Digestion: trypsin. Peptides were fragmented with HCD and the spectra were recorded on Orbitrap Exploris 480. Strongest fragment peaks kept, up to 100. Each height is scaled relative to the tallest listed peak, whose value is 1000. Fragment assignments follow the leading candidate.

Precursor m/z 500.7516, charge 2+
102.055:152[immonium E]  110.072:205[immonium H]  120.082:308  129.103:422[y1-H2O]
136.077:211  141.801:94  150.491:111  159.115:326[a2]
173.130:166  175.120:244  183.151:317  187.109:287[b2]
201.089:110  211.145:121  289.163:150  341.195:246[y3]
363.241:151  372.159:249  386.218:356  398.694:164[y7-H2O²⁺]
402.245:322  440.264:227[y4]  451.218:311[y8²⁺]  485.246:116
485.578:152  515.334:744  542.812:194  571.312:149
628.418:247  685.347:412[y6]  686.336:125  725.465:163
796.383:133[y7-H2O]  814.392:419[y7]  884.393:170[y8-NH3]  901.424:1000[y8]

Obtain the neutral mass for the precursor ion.
999.489 Da, found by subtracting 1.00728 from the m/z and multiplying the difference by 2.

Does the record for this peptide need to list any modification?
No reportable modification.

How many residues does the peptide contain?
It has 9 residues.

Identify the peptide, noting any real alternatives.
#1 VSENMVGHK (99%)